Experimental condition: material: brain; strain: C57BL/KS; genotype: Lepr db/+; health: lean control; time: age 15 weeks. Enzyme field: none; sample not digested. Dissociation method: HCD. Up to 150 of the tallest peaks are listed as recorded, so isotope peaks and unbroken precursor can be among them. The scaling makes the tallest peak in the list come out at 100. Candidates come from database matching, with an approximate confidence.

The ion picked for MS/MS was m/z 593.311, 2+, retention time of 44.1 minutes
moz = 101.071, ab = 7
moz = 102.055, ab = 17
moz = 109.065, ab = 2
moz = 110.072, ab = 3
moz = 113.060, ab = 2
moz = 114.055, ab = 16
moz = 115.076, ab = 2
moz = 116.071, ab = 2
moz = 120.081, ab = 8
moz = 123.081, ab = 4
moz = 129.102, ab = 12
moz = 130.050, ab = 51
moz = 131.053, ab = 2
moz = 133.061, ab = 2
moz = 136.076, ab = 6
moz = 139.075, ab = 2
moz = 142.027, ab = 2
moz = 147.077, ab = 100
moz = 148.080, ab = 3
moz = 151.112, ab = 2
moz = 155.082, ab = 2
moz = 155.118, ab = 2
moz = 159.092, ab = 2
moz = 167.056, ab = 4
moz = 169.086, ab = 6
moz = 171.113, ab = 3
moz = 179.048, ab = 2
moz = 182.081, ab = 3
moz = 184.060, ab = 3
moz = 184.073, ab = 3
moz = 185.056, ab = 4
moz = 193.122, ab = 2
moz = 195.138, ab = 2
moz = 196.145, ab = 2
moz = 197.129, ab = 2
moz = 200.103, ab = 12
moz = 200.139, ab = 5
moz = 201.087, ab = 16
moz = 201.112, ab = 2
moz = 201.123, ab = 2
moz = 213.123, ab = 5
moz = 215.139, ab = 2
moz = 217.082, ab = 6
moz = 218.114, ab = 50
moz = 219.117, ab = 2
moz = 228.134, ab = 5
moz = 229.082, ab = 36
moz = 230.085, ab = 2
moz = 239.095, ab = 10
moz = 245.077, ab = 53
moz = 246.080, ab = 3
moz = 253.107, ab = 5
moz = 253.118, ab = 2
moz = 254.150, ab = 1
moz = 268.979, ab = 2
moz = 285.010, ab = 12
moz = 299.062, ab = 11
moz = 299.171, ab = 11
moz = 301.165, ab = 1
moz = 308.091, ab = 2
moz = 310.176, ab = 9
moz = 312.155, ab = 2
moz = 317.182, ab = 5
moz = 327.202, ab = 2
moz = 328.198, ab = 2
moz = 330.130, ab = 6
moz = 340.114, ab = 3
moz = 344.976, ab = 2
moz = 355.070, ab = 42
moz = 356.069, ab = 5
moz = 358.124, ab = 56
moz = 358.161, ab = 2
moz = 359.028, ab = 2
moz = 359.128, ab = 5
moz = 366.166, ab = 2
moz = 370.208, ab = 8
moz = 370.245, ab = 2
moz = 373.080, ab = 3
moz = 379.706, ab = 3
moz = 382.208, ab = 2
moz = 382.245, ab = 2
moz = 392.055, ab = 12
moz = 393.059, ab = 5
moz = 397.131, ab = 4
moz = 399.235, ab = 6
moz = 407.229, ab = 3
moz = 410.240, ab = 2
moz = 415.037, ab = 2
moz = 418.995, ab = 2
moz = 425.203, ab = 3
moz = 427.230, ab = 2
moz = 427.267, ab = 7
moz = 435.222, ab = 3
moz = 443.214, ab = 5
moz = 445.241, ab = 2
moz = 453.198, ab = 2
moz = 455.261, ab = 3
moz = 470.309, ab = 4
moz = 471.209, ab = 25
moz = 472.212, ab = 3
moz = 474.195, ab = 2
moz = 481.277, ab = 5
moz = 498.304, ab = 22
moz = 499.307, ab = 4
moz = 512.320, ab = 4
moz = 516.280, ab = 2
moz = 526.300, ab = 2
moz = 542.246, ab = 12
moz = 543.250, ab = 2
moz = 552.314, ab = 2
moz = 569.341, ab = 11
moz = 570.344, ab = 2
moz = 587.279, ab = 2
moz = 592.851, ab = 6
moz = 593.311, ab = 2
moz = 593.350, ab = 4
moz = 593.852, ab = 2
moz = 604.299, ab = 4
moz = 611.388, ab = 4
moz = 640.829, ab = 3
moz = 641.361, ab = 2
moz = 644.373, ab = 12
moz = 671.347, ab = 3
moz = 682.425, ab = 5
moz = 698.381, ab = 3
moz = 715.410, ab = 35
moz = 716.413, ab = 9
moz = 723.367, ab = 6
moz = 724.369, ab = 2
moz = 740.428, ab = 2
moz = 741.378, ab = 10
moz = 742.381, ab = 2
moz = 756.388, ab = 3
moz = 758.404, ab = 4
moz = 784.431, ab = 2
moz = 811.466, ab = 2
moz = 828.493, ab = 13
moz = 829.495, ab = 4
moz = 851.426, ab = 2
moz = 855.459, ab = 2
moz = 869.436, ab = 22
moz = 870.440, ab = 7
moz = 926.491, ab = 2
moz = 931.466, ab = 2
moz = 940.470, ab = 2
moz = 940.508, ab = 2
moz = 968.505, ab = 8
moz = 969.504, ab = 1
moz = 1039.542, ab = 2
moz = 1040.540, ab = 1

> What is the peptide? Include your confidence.
(+42.01)-ADEIAKAQVAQ
Match confidence: 0.99

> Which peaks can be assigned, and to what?
101.071  Imm-Q
102.055  Imm-E
114.055  b1
130.050  y1-NH3
131.053  y1-NH3 isotope
147.077  y1
148.080  y1 isotope
171.113  int(VA)
200.103  y2-H2O
200.139  int(AK)
201.087  a2
217.082  int(DE-CO)
218.114  y2
219.117  y2 isotope
228.134  int(QV)
229.082  b2
230.085  b2 isotope
245.077  int(DE)
246.080  int(DE) isotope
299.171  y3-H2O
317.182  y3
328.198  int(KAQ)
330.130  a3
340.114  b3-H2O
358.124  b3
358.161  int(DEI)
359.128  b3 isotope
370.208  int(AQVA)
399.235  int(AKAQ)
427.230  y4-H2O
427.267  int(KAQV)
435.222  b8(2+)
443.214  a4
445.241  y4
453.198  b4-H2O
471.209  b4
472.212  b4 isotope
516.280  y5
542.246  b5
543.250  b5 isotope
593.311  prec(2+)
644.373  y6
698.381  y7-NH3
715.410  y7
716.413  y7 isotope
723.367  b7-H2O
724.369  b7-H2O isotope
741.378  b7
742.381  b7 isotope
811.466  y8-NH3
828.493  y8
829.495  y8 isotope
851.426  b8-H2O
869.436  b8
870.440  b8 isotope
940.508  y9-NH3
968.505  b9
969.504  b9 isotope
1039.542  b10
1040.540  b10 isotope

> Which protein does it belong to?
Adenosine 5'-monophosphoramidase HINT1 (Hint1, P70349), residues 2 to 12.

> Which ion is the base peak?
At m/z 147.077: y1, corresponding to the last residue (Q), charge 1+.

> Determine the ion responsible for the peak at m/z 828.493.
m/z 828.493 corresponds to y8, i.e. the last 8 residues (IAKAQVAQ), charge 1+.

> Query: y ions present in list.
y1, y2, y3, y4, y5, y6, y7 and y8.